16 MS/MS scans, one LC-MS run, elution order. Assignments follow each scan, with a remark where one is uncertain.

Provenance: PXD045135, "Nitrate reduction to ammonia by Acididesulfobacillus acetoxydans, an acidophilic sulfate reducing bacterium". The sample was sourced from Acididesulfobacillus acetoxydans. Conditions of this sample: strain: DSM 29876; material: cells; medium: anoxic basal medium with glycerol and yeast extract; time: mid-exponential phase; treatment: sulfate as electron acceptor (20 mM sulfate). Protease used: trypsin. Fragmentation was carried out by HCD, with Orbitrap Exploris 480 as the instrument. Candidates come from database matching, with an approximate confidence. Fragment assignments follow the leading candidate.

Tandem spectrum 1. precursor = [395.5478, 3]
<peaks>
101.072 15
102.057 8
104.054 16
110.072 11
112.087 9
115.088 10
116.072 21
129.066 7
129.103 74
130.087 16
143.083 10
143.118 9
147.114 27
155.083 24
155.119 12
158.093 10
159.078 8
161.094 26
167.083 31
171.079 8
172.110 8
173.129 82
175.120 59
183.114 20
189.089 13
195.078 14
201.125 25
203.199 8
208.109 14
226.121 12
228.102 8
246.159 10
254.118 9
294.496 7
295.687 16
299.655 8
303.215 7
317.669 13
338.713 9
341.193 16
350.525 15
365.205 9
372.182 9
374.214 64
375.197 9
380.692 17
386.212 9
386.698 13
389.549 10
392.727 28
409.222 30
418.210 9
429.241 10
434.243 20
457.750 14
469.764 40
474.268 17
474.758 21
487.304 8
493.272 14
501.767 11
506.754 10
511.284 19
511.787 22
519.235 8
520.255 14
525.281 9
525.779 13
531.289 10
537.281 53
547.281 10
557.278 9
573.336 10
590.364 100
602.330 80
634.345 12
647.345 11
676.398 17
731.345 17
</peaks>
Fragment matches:
147.11: y1 +K
519.24: y4 +DEQ
647.35: y5 +K
429.24: y7(2+) +PL
457.75: y8(2+) +G
493.27: y9(2+) +A
129.10: y1-H2O
130.09: y1-NH3
254.12: b3-NH3
101.07: a1
172.11: a2
389.55: precursor-H2O(3+)
102.06: imm E
Matches:
* QAAGPLKDEQK (0.90)
Mods: none | Explained intensity: 15%

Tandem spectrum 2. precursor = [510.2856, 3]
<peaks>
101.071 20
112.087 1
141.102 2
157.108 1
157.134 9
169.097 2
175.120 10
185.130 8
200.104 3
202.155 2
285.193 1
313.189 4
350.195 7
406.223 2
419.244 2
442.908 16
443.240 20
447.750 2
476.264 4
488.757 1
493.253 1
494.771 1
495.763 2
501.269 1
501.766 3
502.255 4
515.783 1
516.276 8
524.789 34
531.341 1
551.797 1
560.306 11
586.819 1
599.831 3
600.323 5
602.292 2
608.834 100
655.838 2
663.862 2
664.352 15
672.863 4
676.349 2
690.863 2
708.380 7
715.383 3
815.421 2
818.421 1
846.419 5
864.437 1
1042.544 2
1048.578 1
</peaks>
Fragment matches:
175.12: y1 +R
531.34: y4 +VTR
447.75: y7(2+) +PHE
476.26: y8(2+) +G
1048.58: y9 +P
524.79: y9(2+)
560.31: y10(2+) +A
608.83: y11(2+) +P
406.22: y11(3+)
672.86: y12(2+) +Q
708.38: y13(2+) +A
185.13: b2 +LA
313.19: b3 +Q
157.11: y1-H2O
515.78: y9-H2O(2+)
516.28: y9-NH3(2+)
551.80: y10-NH3(2+)
599.83: y11-H2O(2+)
600.32: y11-NH3(2+)
663.86: y12-H2O(2+)
664.35: y12-NH3(2+)
715.38: b8-NH3
157.13: a2
285.19: a3
141.10: int(PA-CO)
169.10: int(PA)
200.10: int(AQ)
101.07: imm Q
112.09: imm R-NH3
Matches:
* LAQPAPGPHEVTRR (0.99)
Mods: none | Explained intensity: 76%
Probable second peptide in the scan: STRQELMR, 2+, precursor 510.77. Ions: y3 419.24, b5 602.29, y5 676.35, b7 846.42

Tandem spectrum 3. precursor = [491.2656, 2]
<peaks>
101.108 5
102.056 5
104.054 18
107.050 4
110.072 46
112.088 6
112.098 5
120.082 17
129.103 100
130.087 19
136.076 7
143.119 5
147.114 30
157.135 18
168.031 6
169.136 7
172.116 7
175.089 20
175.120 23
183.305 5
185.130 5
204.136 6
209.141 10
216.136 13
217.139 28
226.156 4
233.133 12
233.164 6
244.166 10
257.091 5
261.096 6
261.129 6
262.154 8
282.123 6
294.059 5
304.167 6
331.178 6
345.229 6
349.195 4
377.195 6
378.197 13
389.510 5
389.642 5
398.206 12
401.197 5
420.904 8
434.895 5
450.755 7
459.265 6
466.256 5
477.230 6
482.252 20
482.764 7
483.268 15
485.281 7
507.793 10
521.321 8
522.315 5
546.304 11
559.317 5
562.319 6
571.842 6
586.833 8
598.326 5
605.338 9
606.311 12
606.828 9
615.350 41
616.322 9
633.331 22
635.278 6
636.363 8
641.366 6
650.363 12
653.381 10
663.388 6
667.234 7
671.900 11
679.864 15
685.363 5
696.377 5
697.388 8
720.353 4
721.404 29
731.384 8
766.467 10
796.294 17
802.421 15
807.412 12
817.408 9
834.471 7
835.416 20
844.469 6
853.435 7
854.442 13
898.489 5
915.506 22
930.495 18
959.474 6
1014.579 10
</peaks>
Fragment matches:
147.11: y1 +K
521.32: y4 +FRA
650.36: y5 +E
721.40: y6 +A
261.13: b2 +M[+15.9949]L
835.42: b7
129.10: y1-H2O
130.09: y1-NH3
633.33: y5-NH3
817.41: b7-H2O
233.13: a2
304.17: a3
459.27: precursor-CH4SO(2+)
482.25: precursor-H2O(2+)
101.11: imm K
102.06: imm E
104.05: imm M
112.09: imm R-NH3
120.08: imm F
Matches:
* M[+15.9949]LAEFRAK (0.98)
Mods: oxidation on M1 | Explained intensity: 31%
Probable second peptide in the scan: MLSKVLAEQKRGN, 3+, precursor 491.95. Ions: y6 731.38, y7 802.42, y8 915.51, y9 1014.58

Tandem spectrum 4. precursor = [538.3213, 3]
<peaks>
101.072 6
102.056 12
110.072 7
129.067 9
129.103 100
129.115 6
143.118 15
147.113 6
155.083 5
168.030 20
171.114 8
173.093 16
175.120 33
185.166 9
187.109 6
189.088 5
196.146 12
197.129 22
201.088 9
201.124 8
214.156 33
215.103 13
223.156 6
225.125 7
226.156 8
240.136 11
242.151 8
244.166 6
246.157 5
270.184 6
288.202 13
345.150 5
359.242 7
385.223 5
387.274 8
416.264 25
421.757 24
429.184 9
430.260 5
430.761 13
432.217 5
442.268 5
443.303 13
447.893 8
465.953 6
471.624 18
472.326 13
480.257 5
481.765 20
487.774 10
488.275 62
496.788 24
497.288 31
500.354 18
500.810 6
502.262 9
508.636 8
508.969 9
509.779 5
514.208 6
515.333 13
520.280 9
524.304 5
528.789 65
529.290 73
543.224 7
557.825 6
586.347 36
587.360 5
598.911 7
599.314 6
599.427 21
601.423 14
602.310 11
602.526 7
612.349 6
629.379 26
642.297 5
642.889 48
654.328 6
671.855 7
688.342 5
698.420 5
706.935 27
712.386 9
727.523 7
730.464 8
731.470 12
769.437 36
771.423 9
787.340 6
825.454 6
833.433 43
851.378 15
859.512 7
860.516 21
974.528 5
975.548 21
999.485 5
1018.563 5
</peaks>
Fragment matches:
175.12: y1 +R
387.27: y3 +LV
500.35: y4 +I
599.43: y5 +V
727.52: y6 +K
500.81: y9(2+) +SGE
586.35: y11(2+) +GN
642.89: y12(2+) +L
706.94: y13(2+) +K
471.62: y13(3+)
201.09: b2 +AE
442.27: b4 +KL
698.42: y13-NH3(2+)
173.09: a2
102.06: imm E
129.12: imm R
Matches:
* AEKLGNSGEKVILVR (0.99)
Mods: none | Explained intensity: 19%

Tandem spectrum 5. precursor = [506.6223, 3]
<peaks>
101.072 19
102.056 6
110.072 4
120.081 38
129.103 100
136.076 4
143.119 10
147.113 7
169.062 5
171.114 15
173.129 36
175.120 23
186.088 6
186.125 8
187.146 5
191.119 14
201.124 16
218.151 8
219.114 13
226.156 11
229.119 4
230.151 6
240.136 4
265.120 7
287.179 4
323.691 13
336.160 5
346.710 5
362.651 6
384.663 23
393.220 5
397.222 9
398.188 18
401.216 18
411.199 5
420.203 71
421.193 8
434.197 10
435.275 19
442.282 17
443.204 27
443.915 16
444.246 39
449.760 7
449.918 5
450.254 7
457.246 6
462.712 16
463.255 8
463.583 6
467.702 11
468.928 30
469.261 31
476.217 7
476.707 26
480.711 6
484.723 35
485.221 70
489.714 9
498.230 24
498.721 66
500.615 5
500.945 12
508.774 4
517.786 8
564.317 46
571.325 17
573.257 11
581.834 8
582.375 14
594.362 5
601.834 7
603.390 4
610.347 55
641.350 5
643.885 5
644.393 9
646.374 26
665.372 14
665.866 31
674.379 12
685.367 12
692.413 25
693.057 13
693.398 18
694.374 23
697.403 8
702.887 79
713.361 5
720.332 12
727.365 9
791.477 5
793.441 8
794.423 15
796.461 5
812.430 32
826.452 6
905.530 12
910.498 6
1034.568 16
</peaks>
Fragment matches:
175.12: y1 +R
435.28: y3 +FL
564.32: y4 +E
692.41: y5 +K
346.71: y5(2+)
791.48: y6 +V
905.53: y7 +N
1034.57: y8 +E
517.79: y8(2+)
581.83: y9(2+) +K
610.35: y10(2+) +G
674.38: y11(2+) +Q
449.92: y11(3+)
702.89: y12(2+) +G
468.93: y12(3+)
171.11: b2 +LG
826.45: b8
601.83: y10-NH3(2+)
665.37: y11-H2O(2+)
665.87: y11-NH3(2+)
694.37: y12-NH3(2+)
469.26: b9-NH3(2+)
143.12: a2
500.62: precursor-H2O(3+)
500.95: precursor-NH3(3+)
101.07: imm Q
102.06: imm E
120.08: imm F
450.25: y11(3+) iso1
Matches:
* LGQGKENVKEFLR (0.99)
Mods: none | Explained intensity: 34%

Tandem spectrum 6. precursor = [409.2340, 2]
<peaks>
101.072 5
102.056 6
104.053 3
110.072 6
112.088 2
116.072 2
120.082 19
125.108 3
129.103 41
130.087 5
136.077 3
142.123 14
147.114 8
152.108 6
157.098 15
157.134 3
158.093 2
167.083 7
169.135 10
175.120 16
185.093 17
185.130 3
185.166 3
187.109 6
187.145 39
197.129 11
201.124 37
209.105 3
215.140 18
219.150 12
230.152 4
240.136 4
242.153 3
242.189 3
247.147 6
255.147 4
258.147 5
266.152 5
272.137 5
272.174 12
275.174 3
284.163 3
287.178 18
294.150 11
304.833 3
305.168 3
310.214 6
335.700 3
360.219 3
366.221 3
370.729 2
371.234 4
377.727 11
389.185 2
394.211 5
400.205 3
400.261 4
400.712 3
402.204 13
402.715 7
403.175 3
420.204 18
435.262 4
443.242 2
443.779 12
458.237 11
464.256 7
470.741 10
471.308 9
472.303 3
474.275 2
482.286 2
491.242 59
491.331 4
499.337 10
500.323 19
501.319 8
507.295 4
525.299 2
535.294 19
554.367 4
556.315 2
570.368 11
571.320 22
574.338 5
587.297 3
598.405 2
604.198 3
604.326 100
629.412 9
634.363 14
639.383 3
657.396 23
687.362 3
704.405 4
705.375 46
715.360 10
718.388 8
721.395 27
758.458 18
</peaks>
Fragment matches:
175.12: y1 +R
272.17: y2 +P
458.24: y4 +GE
571.32: y5 +L
718.39: y6 +F
247.15: b2 +VF
158.09: y1-NH3
255.15: y2-NH3
219.15: a2
400.71: precursor-NH3(2+)
102.06: imm E
112.09: imm R-NH3
120.08: imm F
Matches:
* VFLGEPR (0.90)
Mods: none | Explained intensity: 12%

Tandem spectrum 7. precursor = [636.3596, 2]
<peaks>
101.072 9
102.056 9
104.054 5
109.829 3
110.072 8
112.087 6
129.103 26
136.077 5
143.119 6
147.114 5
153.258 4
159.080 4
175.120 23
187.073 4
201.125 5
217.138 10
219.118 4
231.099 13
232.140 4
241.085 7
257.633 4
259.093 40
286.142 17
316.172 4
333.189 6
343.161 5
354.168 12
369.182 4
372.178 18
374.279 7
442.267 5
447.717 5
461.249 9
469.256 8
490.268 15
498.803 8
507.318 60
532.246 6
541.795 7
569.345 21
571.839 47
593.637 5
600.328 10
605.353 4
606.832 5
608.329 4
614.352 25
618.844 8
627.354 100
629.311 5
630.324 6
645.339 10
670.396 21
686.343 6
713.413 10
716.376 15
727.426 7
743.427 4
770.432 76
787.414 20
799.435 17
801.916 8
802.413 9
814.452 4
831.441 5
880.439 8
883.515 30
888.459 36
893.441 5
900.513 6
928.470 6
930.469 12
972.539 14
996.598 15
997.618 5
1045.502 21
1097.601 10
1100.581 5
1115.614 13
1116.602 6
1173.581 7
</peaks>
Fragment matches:
175.12: y1 +R
232.14: y2 +G
333.19: y3 +T
461.25: y4 +Q
507.32: y9(2+)
571.84: y10(2+) +E
259.09: b2 +EE
372.18: b3 +L
1097.60: b10
600.33: y5-NH3
713.41: y6-NH3
770.43: y7-NH3
883.52: y8-NH3
996.60: y9-NH3
498.80: y9-NH3(2+)
241.09: b2-H2O
354.17: b3-H2O
102.06: a1
231.10: a2
627.35: precursor-H2O(2+)
101.07: imm Q
112.09: imm R-NH3
Matches:
* EELLGLRQTGR (0.99)
Mods: none | Explained intensity: 50%
Probable second peptide in the scan: VGEVTAALNGEGR, 2+, precursor 636.83. Ions: b3 286.14, y5 532.25, y6 645.34, y7 716.38, y8 787.41, y9 888.46

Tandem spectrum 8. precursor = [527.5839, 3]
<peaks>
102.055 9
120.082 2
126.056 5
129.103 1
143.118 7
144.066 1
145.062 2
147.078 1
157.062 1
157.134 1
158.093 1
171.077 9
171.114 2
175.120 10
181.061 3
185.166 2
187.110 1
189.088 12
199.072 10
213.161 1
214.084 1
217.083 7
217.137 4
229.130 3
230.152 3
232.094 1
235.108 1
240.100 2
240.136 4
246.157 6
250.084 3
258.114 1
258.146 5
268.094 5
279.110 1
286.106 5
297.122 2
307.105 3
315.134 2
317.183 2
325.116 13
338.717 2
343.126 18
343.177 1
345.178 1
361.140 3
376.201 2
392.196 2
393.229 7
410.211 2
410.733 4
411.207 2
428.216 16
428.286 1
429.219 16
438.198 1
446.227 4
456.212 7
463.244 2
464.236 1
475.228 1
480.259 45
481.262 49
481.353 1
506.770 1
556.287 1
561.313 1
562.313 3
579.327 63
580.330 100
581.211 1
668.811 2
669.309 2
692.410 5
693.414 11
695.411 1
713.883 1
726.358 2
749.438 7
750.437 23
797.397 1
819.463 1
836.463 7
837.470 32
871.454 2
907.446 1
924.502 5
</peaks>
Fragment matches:
175.12: y1 +R
246.16: y2 +A
726.36: y6
797.40: y7 +A
668.81: y11(2+)
158.09: y1-NH3
229.13: y2-NH3
343.18: y3-H2O
217.14: a2
669.31: y11(2+) iso1
Matches:
* MIWDTHAHLDDAR (0.90)
Mods: none | Explained intensity: 5%
Probable second peptide in the scan: ESSGIVSFAR, 2+, precursor 526.77. Ions: b2 217.08, b4 361.14, y3 393.23, y4 480.26, y5 579.33, y6 692.41, y7 749.44, y8 836.46

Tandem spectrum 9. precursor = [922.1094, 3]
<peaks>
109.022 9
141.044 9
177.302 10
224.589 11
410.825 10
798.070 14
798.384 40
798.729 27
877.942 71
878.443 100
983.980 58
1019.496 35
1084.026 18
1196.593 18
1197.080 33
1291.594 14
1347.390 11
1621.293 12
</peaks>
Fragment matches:
877.94: y17(2+)
983.98: y19(2+) +PD
1019.50: y20(2+) +A
1084.03: y21(2+) +E
1196.59: y23(2+) +PQ
878.44: y17(2+) iso1
Matches:
* IGDSPQEAPDPAAGRQEWGLGSQAGNR (0.60)

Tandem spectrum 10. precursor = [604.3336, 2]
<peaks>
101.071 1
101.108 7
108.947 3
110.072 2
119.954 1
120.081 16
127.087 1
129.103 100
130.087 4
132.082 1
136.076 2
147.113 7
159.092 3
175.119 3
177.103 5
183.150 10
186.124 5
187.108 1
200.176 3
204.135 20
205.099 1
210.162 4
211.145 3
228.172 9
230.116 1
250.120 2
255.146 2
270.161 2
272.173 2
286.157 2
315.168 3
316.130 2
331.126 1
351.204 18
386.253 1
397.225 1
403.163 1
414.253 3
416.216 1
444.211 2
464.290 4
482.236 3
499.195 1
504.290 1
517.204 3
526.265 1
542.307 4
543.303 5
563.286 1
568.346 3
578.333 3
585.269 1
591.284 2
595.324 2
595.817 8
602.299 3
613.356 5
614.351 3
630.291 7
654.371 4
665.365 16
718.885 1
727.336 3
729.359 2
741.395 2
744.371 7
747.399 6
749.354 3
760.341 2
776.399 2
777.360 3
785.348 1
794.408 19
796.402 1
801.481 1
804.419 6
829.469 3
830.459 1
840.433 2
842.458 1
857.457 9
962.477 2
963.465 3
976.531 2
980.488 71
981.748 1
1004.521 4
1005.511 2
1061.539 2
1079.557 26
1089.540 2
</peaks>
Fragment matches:
147.11: y1 +K
204.14: y2 +G
351.20: y3 +F
464.29: y4 +I
578.33: y5 +N
665.37: y6 +S
794.41: y7 +E
980.49: y8 +W
1079.56: y9 +V
228.17: b2 +KV
414.25: b3 +W
744.37: b6 +ESN
857.46: b7 +I
1004.52: b8 +F
1061.54: b9 +G
129.10: y1-H2O
130.09: y1-NH3
186.12: y2-H2O
187.11: y2-NH3
776.40: y7-H2O
962.48: y8-H2O
963.47: y8-NH3
482.24: y8-NH3(2+)
210.16: b2-H2O
211.15: b2-NH3
397.23: b3-NH3
526.27: b4-NH3
840.43: b7-NH3
101.11: a1
200.18: a2
386.25: a3
976.53: a8
595.32: precursor-H2O(2+)
595.82: precursor-NH3(2+)
177.10: int(FG-CO)
205.10: int(FG)
286.16: int(VW)
315.17: int(SNI)
316.13: int(WE)
331.13: int(ESN)
403.16: int(WES)
444.21: int(ESNI)
517.20: int(WESN)
120.08: imm F
159.09: imm W
Matches:
* KVWESNIFGK (0.99)
Mods: none | Explained intensity: 78%

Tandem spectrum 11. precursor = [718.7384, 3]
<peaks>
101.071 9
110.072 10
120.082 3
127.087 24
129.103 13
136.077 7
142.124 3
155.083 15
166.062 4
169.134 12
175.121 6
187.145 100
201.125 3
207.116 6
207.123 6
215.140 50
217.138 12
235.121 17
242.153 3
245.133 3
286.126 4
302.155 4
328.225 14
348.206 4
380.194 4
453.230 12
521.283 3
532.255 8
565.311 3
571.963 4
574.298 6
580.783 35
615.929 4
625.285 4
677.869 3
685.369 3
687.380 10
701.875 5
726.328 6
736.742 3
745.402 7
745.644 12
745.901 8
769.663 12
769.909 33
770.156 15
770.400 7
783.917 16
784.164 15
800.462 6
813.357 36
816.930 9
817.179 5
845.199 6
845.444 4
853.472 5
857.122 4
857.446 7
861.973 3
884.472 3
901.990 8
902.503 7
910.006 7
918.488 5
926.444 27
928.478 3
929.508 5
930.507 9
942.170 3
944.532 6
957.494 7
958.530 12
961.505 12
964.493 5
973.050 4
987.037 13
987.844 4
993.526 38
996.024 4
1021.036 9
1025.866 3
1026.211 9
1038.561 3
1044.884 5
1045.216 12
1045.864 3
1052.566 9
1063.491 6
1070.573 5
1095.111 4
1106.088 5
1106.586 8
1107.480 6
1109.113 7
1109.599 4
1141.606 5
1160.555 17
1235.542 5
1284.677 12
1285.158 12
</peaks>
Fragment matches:
574.30: y5
687.38: y6 +L
800.46: y7 +I
929.51: y8 +E
521.28: b10(2+)
677.87: b13(2+) +IAE
101.07: a2
Matches:
* GAEEKVKALDIAEILEQARA (0.90)
Mods: none | Explained intensity: 4%
Probable second peptide in the scan: TILMGPPGAGKGTQAAVLVDRFHIPHISTGDMFR, 5+, precursor 718.98. Ions: y1 175.12, b2 215.14, b3 328.23, y3 453.23, y6 726.33, y7 813.36, y8 926.44, y10 1160.56

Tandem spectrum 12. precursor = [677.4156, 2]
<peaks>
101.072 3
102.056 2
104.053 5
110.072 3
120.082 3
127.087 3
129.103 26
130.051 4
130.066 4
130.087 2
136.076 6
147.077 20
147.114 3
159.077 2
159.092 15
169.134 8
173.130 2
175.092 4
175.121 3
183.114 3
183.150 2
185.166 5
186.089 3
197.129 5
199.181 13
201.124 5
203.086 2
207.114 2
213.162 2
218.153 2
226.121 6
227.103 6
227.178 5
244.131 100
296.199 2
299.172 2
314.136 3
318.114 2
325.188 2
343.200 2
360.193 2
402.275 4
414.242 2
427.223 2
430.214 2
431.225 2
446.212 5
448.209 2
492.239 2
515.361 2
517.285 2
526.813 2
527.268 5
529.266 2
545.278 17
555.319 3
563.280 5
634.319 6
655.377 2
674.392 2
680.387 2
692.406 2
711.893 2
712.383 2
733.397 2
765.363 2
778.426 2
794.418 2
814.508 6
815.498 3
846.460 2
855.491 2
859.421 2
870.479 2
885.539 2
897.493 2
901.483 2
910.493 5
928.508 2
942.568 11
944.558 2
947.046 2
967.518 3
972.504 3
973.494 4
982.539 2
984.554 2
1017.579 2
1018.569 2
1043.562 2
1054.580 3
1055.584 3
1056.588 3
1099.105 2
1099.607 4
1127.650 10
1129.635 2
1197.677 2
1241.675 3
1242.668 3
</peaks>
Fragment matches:
147.11: y1 +K
402.28: y4 +AAL
515.36: y5 +L
814.51: y8 +GEI
885.54: y9 +A
942.57: y10 +G
1127.65: y12 +GQ
227.18: b2 +LL
129.10: y1-H2O
130.09: y1-NH3
526.81: y11-H2O(2+)
555.32: y12-H2O(2+)
199.18: a2
101.07: imm Q
102.06: imm E
Matches:
* LLGQGAGEILAALK (0.90)
Mods: none | Explained intensity: 20%
Probable second peptide in the scan: AMDKVPTDIKSLVEAWPQ, 3+, precursor 676.69. Ions: y1 147.08, b2 203.09, y2 244.13, b3 318.11, y3 430.21, b4 446.21, b5 545.28

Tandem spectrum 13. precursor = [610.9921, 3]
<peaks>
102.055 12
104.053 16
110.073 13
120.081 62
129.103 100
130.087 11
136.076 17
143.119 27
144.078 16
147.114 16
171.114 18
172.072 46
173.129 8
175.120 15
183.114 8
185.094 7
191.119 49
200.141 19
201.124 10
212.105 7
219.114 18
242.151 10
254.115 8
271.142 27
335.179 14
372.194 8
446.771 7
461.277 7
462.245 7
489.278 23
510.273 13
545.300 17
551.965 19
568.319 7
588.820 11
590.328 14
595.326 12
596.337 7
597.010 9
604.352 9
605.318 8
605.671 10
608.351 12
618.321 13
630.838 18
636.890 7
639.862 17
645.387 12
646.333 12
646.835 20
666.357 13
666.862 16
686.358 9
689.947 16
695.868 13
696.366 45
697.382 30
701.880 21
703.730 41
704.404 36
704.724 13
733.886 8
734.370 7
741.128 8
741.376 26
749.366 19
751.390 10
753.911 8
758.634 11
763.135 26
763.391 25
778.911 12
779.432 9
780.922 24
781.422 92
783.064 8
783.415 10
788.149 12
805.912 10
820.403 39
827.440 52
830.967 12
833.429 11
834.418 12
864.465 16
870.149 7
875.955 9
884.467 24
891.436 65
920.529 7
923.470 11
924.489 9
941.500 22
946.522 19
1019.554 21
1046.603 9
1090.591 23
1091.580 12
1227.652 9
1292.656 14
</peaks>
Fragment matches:
147.11: y1 +K
335.18: y3 +GM
946.52: y8
588.82: y10(2+) +MV
646.33: y11(2+) +D
695.87: y12(2+) +V
780.92: y14(2+) +GI
172.07: b2 +NG
271.14: b3 +V
129.10: y1-H2O
130.09: y1-NH3
254.12: b3-NH3
834.42: b16-NH3(2+)
144.08: a2
605.32: precursor-NH3(3+)
102.06: imm E
104.05: imm M
Matches:
* NGVGIVDMVENRLVGMK (0.90)
Mods: none | Explained intensity: 20%

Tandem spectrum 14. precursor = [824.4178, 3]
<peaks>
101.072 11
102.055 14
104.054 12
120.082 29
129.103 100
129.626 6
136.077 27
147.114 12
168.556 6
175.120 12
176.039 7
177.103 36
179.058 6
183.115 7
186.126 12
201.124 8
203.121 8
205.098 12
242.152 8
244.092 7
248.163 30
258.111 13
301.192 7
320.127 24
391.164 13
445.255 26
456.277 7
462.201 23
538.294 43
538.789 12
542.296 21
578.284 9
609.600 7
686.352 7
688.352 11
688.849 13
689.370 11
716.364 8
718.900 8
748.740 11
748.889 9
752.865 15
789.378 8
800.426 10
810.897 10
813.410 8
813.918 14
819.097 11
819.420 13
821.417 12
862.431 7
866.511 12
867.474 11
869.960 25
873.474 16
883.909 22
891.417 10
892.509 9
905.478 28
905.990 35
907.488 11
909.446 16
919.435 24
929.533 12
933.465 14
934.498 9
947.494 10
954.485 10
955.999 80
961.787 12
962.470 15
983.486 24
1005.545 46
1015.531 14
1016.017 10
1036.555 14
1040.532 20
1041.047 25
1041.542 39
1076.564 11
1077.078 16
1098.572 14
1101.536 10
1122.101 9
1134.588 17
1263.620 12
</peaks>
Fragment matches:
147.11: y1 +K
248.16: y2 +T
578.28: y5 +NTD
934.50: y8 +RSL
748.89: y13(2+)
813.41: y14(2+) +E
869.96: y15(2+) +I
905.48: y16(2+) +A
956.00: y17(2+) +T
1005.55: y18(2+) +V
1041.05: y19(2+) +A
1076.56: y20(2+) +A
205.10: b2 +GF
320.13: b3 +D
391.16: b4 +A
462.20: b5 +A
947.49: b18(2+)
129.10: y1-H2O
689.37: y12-H2O(2+)
177.10: a2
242.15: int(AAV)
258.11: int(DAA)
102.06: imm E
120.08: imm F
136.08: imm Y
813.92: y14(2+) iso1
1041.54: y19(2+) iso1
Matches:
* GFDAAVTAIETANLYRSLNTDTK (0.90)
Mods: none | Explained intensity: 47%

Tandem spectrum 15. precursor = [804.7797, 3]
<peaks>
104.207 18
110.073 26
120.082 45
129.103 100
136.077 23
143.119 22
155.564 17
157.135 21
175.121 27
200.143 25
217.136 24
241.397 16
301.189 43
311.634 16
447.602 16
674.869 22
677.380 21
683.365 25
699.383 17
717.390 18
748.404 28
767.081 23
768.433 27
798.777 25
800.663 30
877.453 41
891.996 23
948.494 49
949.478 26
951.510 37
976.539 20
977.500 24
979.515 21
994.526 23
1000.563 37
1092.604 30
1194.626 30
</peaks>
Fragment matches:
301.19: y3 +PGK
677.38: y7
748.40: y8 +A
877.45: y9 +E
948.49: y10 +A
1194.63: y12 +FV
768.43: b13(2+)
129.10: y1-H2O
674.87: b11-NH3(2+)
798.78: precursor-H2O(3+)
120.08: imm F
Matches:
* KIEKFLSQPFFVAEAFTGAPGK (0.60)

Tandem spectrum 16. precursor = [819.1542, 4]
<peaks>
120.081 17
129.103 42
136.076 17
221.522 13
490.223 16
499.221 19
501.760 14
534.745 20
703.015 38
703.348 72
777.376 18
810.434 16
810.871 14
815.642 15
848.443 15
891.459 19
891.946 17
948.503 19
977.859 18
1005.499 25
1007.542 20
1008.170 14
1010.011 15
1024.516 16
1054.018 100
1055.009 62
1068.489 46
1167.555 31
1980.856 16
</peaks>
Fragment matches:
777.38: y12(2+)
1005.50: y16(2+)
1054.02: y17(2+) +P
703.02: y17(3+)
499.22: b8(2+)
1068.49: b9 +A
534.75: b9(2+)
1167.56: b10 +V
490.22: b8-H2O(2+)
120.08: imm F
136.08: imm Y
703.35: y17(3+) iso1
Matches:
* EASNRFYEAVPDLVEHYMQEYQKLTGR (0.60)